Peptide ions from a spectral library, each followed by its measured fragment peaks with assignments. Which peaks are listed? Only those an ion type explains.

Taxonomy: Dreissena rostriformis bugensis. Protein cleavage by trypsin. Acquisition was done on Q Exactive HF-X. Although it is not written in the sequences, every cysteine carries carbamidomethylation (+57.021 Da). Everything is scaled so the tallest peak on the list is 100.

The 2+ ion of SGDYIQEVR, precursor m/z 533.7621
101.0713 (16) "immonium Q"; 136.0758 (76) "immonium Y"; 145.0606 (36) "b2"; 158.0927 (18) "y1-NH3"; 175.1191 (87) "y1"; 260.0880 (76) "b3";
274.1877 (43) "y2"; 403.2334 (19) "y3"; 531.2885 (100) "y4"; 644.3733 (74) "y5"; 790.4127 (18) "y6-NH3"; 807.4355 (43) "y6";
922.4643 (17) "y7"
ID confidence: confident, 99%